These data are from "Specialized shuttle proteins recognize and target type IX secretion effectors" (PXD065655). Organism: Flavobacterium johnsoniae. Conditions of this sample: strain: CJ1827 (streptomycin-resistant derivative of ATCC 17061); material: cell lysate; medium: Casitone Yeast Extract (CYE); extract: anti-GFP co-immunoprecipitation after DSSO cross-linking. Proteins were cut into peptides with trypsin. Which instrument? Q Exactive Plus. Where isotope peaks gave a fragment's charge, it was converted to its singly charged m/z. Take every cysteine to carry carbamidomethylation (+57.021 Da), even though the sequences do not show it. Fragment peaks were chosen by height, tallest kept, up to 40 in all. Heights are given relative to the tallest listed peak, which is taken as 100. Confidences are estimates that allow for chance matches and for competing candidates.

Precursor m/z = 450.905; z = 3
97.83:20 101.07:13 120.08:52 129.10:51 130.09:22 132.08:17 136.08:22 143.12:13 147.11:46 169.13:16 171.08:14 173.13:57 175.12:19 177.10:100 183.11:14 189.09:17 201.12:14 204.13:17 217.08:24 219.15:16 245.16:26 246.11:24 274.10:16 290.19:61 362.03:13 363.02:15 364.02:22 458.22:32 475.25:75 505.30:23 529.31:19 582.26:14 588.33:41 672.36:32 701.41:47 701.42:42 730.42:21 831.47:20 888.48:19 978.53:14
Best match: unidentified
Observed mass: 1349.693 Da